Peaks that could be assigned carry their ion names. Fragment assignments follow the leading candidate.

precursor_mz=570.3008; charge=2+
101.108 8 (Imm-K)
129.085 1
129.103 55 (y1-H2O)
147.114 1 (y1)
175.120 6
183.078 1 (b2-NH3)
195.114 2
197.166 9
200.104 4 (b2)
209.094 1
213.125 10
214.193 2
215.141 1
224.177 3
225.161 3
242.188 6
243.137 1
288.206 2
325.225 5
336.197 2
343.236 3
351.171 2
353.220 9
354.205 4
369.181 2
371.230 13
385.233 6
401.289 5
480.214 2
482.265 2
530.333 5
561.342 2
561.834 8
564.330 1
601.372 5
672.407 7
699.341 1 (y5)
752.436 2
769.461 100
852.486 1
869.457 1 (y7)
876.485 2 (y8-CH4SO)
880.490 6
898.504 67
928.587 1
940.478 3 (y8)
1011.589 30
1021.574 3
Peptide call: AQAAVM(ox)ELYK
Posterior probability: 0.90
Other candidates: none close
Chemical formula: C50H82N12O16S
Monoisotopic mass: 1138.5692 Da
Precursor mass error: +15.6 ppm
Intensity explained: 18%
Backbone bonds with an ion: 4 of 9
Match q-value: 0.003
Source protein: Membrane insertase OXA1/ALB3/YidC (DEACI_0448, A0A8S0W6G3)
Protein's organism: Acididesulfobacillus acetoxydans
Order not fixed by the main ion series: A1-Q2, A4-V5, M6-Y9
Likely co-fragmented peptide: KIEPAAEIIR (2+, m/z 570.34): 175.120 [y1] | 242.188 [b2] | 288.206 [y2] | 371.230 [b3] | 401.289 [y3] | 530.333 [y4] | 601.372 [y5] | 672.407 [y6] | 769.461 [y7] | 852.486 [b8] | 898.504 [y8] | 1011.589 [y9]

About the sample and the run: The sample analysed here came from Acididesulfobacillus acetoxydans. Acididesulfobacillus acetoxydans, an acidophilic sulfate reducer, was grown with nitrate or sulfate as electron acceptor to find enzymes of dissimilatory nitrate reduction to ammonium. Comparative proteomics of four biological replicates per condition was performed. Recorded for this sample: strain: DSM 29876; material: cells; medium: anoxic basal medium with glycerol and yeast extract; time: mid-exponential phase; treatment: nitrate as electron acceptor (20 mM nitrate). The proteins were cleaved with trypsin. Fragmentation was carried out by HCD, with Orbitrap Exploris 480 as the instrument.